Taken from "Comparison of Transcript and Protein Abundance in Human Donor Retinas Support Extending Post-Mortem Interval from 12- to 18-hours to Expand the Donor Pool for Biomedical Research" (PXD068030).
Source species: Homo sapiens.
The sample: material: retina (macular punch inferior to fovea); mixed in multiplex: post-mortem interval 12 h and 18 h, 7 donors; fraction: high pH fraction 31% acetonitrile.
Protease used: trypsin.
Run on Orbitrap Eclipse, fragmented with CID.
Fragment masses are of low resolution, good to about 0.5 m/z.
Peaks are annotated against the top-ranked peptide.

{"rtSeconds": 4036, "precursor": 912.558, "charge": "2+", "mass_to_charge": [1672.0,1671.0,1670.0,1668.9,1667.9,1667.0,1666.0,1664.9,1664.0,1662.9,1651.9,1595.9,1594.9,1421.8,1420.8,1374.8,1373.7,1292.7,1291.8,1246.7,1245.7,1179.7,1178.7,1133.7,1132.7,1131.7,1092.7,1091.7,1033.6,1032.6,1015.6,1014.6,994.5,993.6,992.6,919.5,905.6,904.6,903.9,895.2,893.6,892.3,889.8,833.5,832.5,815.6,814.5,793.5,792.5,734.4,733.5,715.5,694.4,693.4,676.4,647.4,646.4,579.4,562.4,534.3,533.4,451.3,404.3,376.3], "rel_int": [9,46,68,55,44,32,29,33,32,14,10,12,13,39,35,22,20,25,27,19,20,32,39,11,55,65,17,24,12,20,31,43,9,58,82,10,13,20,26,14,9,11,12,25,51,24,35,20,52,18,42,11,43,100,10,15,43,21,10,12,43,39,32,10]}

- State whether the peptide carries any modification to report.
  Yes. Modification(s): a TMTpro tag on the N-terminus and a TMTpro tag on K11.

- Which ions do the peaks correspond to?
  {"a1": 376.3, "b1": 404.3, "y1": 451.3, "b2": 533.4, "b2 isotope": 534.3, "y2-NH3": 562.4, "y2": 579.4, "b3": 646.4, "b3 isotope": 647.4, "y3-NH3": 676.4, "y3": 693.4, "y3 isotope": 694.4, "b4-H2O": 715.5, "b4": 733.5, "b4 isotope": 734.4, "y4": 792.5, "y4 isotope": 793.5, "b5-H2O": 814.5, "b5-H2O isotope": 815.6, "b5": 832.5, "b5 isotope": 833.5, "y5": 905.6, "b6": 919.5, "y6": 992.6, "y6 isotope": 993.6, "b7-H2O": 1014.6, "b7-H2O isotope": 1015.6, "b7": 1032.6, "b7 isotope": 1033.6, "y7": 1091.7, "y7 isotope": 1092.7, "b8": 1131.7, "b8 isotope": 1132.7, "y8": 1178.7, "y8 isotope": 1179.7, "b9": 1245.7, "b9 isotope": 1246.7, "y9": 1291.8, "y9 isotope": 1292.7, "b10": 1373.7, "y10": 1420.8, "y10 isotope": 1421.8}

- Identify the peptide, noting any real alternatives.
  {"[TMTpro]-VELSVSLVNQK[TMTpro]": "99%"}

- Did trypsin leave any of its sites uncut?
  Zero.

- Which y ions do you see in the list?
  y1, y2, y3, y4, y5, y6, y7, y8, y9 and y10.